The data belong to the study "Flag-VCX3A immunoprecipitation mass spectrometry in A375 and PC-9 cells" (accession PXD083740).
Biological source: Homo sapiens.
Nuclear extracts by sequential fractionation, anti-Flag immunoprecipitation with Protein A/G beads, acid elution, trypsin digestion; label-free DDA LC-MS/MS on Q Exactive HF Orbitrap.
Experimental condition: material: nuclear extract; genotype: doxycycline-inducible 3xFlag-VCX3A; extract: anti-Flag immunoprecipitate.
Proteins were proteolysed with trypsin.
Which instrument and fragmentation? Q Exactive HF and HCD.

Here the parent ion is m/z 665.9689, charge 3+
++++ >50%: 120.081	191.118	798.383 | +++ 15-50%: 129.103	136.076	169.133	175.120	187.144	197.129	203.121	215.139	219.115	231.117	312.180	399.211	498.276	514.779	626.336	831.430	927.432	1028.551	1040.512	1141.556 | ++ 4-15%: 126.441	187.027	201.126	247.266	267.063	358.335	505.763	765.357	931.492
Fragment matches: imm(F) = 120.081 | y1+ = 175.120 | internal IT-CO = 187.144 | a2+ = 191.118 | internal IT-H2O = 197.129 | internal IT = 215.139 | b2+ = 219.115 | y2+ = 312.180 | y3+ = 399.211 | y4+ = 498.276 | y5+ = 626.336 | y13++ = 765.357 | y7+ = 798.383 | y8+ = 927.432 | y9+ = 1040.512 | y10+ = 1141.556
Best candidate: AFTM(+15.99)DC(+57.02)ITLEGDQVSHR (99%)
Modified residues: oxidation on M4 and carbamidomethylation on C6 | Monoisotopic mass: 1994.8826 Da | Backbone bonds with an ion: 11 of 16 | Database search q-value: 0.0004 | Protein's organism: Homo sapiens | Stretches of unproven order: A1-F2, T3-M4, D5-I7, G11-D12